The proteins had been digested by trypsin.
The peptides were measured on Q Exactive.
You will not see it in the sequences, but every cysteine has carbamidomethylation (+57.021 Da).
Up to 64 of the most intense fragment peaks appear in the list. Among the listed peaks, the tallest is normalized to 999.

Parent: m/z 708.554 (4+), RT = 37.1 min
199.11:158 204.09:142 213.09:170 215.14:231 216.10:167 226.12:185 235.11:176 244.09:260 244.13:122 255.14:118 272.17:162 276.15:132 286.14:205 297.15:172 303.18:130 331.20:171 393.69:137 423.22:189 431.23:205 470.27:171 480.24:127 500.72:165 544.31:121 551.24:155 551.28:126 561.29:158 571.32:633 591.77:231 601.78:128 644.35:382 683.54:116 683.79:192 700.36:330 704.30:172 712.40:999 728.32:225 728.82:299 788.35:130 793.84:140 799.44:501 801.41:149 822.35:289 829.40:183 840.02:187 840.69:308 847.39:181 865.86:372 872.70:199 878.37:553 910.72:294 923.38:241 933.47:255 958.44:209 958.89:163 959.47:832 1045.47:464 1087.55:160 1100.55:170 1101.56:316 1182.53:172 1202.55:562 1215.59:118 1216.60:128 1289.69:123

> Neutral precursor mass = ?
2830.187 Da, calculated as (m/z − 1.00728) × 4.

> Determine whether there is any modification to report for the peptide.
No.

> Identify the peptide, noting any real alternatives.
* TPDSGRDSVADSGMGSEHSEEEPTTPR: 99%

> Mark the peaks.
199.11 = b2, 255.14 = y2-NH3, 272.17 = y2, 286.14 = a3, 551.24 = b11++, 571.32 = y5, 591.77 = y10++, 700.36 = y6, 728.32 = y13++, 728.82 = y13++ isotope, 793.84 = y14++, 822.35 = y15++, 829.40 = y7, 840.02 = y24+++, 865.86 = y16++, 878.37 = y25+++, 910.72 = y26+++, 923.38 = y17++, 958.44 = y8, 958.89 = y18++, 1045.47 = y9, 1182.53 = y10